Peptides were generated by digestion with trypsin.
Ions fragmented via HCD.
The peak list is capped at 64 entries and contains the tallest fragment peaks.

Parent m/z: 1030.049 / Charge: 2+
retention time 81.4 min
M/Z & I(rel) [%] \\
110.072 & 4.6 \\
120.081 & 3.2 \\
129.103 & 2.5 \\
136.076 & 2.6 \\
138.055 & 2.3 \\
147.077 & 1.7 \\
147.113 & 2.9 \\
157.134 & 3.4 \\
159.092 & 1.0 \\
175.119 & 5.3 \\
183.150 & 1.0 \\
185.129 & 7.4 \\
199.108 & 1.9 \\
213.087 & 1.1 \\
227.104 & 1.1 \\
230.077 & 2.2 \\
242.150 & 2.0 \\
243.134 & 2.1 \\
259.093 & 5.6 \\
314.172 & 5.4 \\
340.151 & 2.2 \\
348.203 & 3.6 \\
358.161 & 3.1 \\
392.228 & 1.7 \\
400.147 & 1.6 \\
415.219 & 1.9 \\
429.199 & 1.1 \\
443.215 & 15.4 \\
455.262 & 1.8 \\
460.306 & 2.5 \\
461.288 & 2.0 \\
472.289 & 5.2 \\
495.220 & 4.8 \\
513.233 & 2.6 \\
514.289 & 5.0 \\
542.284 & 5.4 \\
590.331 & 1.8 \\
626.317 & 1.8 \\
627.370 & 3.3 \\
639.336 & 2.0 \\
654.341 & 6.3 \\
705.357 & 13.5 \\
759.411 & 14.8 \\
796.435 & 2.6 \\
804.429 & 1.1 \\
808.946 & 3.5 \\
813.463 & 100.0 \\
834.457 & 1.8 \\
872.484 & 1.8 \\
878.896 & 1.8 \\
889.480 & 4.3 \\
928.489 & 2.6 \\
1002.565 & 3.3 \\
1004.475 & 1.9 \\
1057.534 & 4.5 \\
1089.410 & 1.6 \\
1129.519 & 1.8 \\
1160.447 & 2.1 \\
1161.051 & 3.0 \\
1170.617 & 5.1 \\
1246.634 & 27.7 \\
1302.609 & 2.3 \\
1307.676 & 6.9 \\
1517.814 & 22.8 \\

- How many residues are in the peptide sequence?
  Residue count: 18.

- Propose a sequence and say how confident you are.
  ALEEVPIHIEDPPFPSLR, near certain

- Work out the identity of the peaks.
  175.119 is y1, 472.289 is y4, 813.463 is y7, 928.489 is y8, 1057.534 is y9, 1170.617 is y10, 1307.676 is y11, 654.341 is y11^2, 1517.814 is y13, 759.411 is y13^2, 808.946 is y14^2, 185.129 is b2, 314.172 is b3, 443.215 is b4, 542.284 is b5, 639.336 is b6, 889.480 is b8, 1002.565 is b9, 1246.634 is b11, 455.262 is y4-NH3, 796.435 is y7-NH3, 157.134 is a2, 415.219 is a4, 514.289 is a5, 213.087 is int(DP), 243.134 is int(LE), 259.093 is int(EE), 340.151 is int(EEV-H2O), 348.203 is int(PIH), 358.161 is int(EEV), 461.288 is int(PIHI), 495.220 is int(HIED), 590.331 is int(PIHIE), 705.357 is int(PIHIED), 110.072 is imm H, 120.081 is imm F

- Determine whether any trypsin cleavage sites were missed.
  No missed cleavages.

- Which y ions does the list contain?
  y1, y4, y7, y8, y9, y10, y11, y13 and y14.

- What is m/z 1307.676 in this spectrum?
  You are looking at y11 at m/z 1307.676, which corresponds to the last 11 residues (HIEDPPFPSLR), charge 1+.

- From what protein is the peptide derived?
  F-actin-uncapping protein LRRC16A (CARMIL1, Q5VZK9), residues 945 to 962.